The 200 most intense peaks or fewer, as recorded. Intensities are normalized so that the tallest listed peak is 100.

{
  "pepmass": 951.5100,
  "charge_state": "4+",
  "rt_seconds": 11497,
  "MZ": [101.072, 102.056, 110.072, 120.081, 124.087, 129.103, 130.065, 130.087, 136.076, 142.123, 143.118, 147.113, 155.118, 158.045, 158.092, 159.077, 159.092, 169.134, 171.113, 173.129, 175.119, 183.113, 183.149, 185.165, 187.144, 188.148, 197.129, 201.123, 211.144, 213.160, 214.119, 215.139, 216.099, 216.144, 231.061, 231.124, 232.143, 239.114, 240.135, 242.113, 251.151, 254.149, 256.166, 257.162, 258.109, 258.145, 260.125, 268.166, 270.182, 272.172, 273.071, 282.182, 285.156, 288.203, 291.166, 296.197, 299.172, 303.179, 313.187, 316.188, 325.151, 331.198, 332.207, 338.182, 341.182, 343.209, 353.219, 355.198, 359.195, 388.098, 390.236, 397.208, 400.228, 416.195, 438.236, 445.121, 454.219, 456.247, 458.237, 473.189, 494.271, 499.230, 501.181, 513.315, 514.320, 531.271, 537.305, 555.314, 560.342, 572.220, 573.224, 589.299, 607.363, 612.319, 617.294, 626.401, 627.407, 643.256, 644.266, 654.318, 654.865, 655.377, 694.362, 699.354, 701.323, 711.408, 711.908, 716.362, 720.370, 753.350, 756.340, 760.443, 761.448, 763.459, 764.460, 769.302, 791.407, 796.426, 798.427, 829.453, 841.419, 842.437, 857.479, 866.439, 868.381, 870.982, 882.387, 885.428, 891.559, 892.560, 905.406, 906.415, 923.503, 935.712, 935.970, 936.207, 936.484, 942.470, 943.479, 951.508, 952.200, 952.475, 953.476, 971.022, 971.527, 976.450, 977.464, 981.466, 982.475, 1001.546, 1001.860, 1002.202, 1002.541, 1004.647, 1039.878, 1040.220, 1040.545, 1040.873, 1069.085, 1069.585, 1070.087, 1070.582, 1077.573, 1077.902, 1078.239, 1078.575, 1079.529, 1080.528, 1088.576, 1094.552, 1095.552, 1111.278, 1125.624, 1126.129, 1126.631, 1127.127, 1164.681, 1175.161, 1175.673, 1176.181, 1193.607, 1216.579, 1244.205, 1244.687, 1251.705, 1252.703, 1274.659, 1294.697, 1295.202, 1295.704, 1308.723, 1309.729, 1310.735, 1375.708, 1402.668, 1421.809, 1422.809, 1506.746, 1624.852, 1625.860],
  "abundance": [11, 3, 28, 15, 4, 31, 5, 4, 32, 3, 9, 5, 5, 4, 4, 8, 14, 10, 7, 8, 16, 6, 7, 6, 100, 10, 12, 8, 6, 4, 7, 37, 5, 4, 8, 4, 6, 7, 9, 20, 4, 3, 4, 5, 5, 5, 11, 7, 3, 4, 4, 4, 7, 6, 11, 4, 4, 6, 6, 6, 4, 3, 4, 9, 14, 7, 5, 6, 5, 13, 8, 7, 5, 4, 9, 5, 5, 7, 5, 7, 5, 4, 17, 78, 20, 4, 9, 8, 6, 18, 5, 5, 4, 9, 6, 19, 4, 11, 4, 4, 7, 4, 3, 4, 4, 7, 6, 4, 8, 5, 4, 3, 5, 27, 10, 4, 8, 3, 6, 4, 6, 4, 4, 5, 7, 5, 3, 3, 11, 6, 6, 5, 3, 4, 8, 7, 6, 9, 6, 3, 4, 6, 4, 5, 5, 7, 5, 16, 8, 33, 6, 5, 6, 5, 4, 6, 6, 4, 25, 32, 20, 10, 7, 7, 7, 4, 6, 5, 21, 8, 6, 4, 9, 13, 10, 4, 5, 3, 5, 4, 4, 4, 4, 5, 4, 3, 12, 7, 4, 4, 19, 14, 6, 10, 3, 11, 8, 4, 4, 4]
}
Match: TLTGTVIDSGDGVTHVIPVAEGYVIGSC[Carbamidomethyl]IKHIPIAGR - 99%
Calculated monoisotopic mass: 3802.0087 Da
Precursor mass error: +0.6 ppm
Explained intensity: 54%
Cleavages seen: 20 of 36
From protein: Actin-related protein 3 (ACTR3, P61158)
Location: 162-198
Stretches of unproven order: T1-L2, G4-V6, D8-H15, P18-V19, A20-E21, G22-V24, S27-C28, P33-I34
Ion assignments: y1 (175.119), y2 (232.143), y3 (303.179), y5 (513.315), y5++ (257.162), y6 (626.401), y7 (763.459), y8 (891.559), y9 (1004.647), y11 (1251.705), y12 (1308.723), y12++ (654.865), y13 (1421.809), y13++ (711.408), y16++ (870.982), y18++ (971.022), y20++ (1069.085), y21++ (1125.624), y22++ (1175.161), y30+++ (1039.878), y31+++ (1077.573), b2 (215.139), b3 (316.188), y1-NH3 (158.092), b2-H2O (197.129), b4-H2O (355.198), b5-H2O (456.247), b6-H2O (555.314), a2 (187.144), precursor++++ (951.508), internal VA-CO (143.118), internal TG (159.077), internal VA (171.113), internal TV-CO (173.129), internal TV-H2O (183.113), internal IP-CO (183.149), internal VI-CO (185.165), internal TV (201.123), internal IP (211.144), internal VI (213.160), internal TH (239.114), internal GTV-H2O (240.135), internal TGT-H2O (242.113), internal HI (251.151), internal AEG (258.109), internal GTV (258.145), internal TGT (260.125), internal PVA (268.166), internal VIG (270.182), internal PIA (282.182), internal VTH (338.182), internal TGTV (359.195), internal PVAE (397.208), internal PVAEGY (617.294), imm. E (102.056), imm. H (110.072), imm. Y (136.076), a2 13C (188.148), b2 13C (216.144), y5 13C (514.320), y6 13C (627.407), y13++ 13C (711.908), y7 13C (764.460), y8 13C (892.560), y18++ 13C (971.527), y30+++ 13C (1040.220), y20++ 13C (1069.585), y20++ 13C2 (1070.087), y20++ 13C3 (1070.582), y31+++ 13C (1077.902), y31+++ 13C2 (1078.239), y31+++ 13C3 (1078.575), y21++ 13C (1126.129), y21++ 13C2 (1126.631), y21++ 13C3 (1127.127), y22++ 13C (1175.673), y22++ 13C2 (1176.181), y11 13C (1252.703), y12 13C (1309.729), y12 13C2 (1310.735), y13 13C (1422.809)

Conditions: The sample originates from Homo sapiens. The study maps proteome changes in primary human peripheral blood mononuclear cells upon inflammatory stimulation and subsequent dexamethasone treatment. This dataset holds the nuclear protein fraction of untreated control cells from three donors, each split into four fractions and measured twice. Sample details: material: peripheral blood mononuclear cells; treatment: untreated control; extract: nuclear proteins; method: Q Exactive LC-MS/MS. Protein digestion was performed with trypsin. Fragmentation = HCD.